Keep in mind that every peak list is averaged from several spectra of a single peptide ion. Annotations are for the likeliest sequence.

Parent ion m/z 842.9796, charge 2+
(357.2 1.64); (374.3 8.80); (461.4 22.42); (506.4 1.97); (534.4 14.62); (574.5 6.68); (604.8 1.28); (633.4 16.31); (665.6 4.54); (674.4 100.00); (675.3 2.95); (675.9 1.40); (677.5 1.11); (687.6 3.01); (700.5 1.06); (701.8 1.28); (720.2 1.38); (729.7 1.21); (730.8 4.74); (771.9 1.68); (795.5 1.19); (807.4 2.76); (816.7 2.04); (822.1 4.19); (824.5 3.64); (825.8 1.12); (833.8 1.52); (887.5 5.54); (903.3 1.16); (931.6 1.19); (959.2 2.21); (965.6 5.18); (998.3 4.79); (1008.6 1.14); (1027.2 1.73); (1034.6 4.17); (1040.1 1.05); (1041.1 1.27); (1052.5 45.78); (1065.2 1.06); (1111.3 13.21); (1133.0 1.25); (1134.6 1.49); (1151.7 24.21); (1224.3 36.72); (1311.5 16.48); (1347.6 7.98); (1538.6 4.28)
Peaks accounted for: y3 +NLK (374.3); y4 +S (461.4); y5 +L (574.5); y6 +L (687.6); y8 +DY (965.6); y9 +S (1052.5); y10 +V (1151.7); y12 +PV (1347.6); y12++ (674.4); y13++ +I (730.8); b5 (534.4); b6 +V (633.4); b9 +SDY (998.3); b10 +L (1111.3); b12 +LS (1311.5); b14 +NL (1538.6); y9-H2O (1034.6); y12-H2O++ (665.6); a8 (807.4)
Rank 1: Q(pyro)LIPVVSDYLLSNLK
Confidence: very strong
Calculated mass: 1683.9447 Da; Explained intensity: 78%; Protein: Huntingtin (Htt, P51111); Order not shown by the fragments: Q1-L2, P4-V5, D8-Y9, N13-L14

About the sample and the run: The sample derives from Rattus norvegicus. The data were collected using CID fragmentation. Low-resolution MS/MS; allow 0.5 m/z on fragment masses.